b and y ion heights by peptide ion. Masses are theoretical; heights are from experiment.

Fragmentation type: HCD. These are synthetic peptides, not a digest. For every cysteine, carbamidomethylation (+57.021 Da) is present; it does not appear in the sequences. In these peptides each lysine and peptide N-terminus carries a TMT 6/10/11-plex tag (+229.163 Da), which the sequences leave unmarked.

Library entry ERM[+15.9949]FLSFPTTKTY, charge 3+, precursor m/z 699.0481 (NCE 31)
(182.0812, 83) y1
(258.1606, 83) b2++
(283.1288, 83) y2
(359.2128, 83) b1
(461.7545, 166) b5++
(470.2711, 833) y6++
(505.2705, 333) b6++
(543.8053, 166) y7++
(578.8047, 500) b7++
(640.3867, 250) y3
(728.3788, 83) b10++
(741.4344, 416) y4
(842.4821, 416) y5
(939.5349, 999) y6

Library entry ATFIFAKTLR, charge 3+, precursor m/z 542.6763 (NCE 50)
(175.1190, 999) y1
(288.2030, 137) y2
(301.2073, 512) b1
(389.2507, 87) y3
(402.2550, 861) b2
(409.2765, 25) y5++
(482.8107, 25) y6++
(539.3527, 25) y7++
(549.3234, 687) b3
(612.8870, 12) y8++
(619.3891, 37) b7++
(662.4075, 287) b4
(663.4108, 125) y9++
(746.5086, 25) y4
(809.4759, 125) b5
(817.5457, 50) y5
(880.5130, 37) b6
(964.6141, 87) y6
(1077.6982, 37) y7
(1224.7666, 12) y8

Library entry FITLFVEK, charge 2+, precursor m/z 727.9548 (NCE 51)
(376.2757, 200) y1
(377.2386, 999) b1
(490.3227, 380) b2
(505.3183, 110) y2
(591.3704, 360) b3
(604.3867, 50) y3
(704.4544, 90) b4
(751.4551, 30) y4
(851.5228, 20) b5

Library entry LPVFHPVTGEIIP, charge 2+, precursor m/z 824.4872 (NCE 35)
(116.0706, 40) y1
(229.1547, 20) y2
(343.2543, 160) b1
(460.7814, 80) b6++
(510.3156, 260) b7++
(539.3754, 60) b3
(560.8395, 100) b8++
(589.3502, 120) b9++
(653.8715, 999) b10++
(686.4438, 250) b4
(710.4135, 210) b11++
(766.9556, 20) b12++
(823.5027, 320) b5
(1019.6240, 10) b7
(1306.7357, 20) b10

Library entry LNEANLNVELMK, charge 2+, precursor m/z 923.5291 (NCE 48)
(343.2543, 979) b1
(376.2757, 679) y1
(457.2972, 859) b2
(507.3162, 350) y2
(586.3398, 999) b3
(620.4003, 150) y3
(657.3769, 519) b4
(749.4429, 100) y4
(771.4199, 789) b5
(848.5113, 30) y5
(884.5039, 150) b6
(962.5542, 30) y6
(998.5468, 230) b7
(1097.6152, 30) b8
(1226.6578, 20) b9

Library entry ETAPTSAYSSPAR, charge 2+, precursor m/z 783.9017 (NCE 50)
(175.1190, 739) y1
(246.1561, 40) y2
(343.2088, 240) y3
(359.2128, 999) b1
(430.2408, 110) y4
(460.2605, 729) b2
(470.2302, 10) y9++
(517.2729, 60) y5
(531.2976, 859) b3
(628.3503, 50) b4
(680.3362, 40) y6
(729.3980, 110) b5
(751.3734, 30) y7
(816.4301, 140) b6
(838.4053, 40) y8
(887.4672, 70) b7
(939.4531, 20) y9
(1036.5059, 40) y10
(1107.5430, 20) y11
(1208.5906, 20) y12

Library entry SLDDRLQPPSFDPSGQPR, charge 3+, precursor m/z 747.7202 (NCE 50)
(175.1190, 250) y1
(272.1717, 270) y2
(317.2022, 270) b1
(400.2303, 20) y3
(408.7243, 120) b5++
(430.2863, 150) b2
(457.2518, 50) y4
(465.2663, 10) b6++
(529.2956, 70) b7++
(545.3132, 380) b3
(641.3365, 999) y6
(660.3402, 390) b4
(669.8644, 30) b10++
(800.9120, 30) b12++
(929.5254, 30) b6
(990.4639, 20) y9
(1087.5167, 30) y10
(1184.5695, 20) y11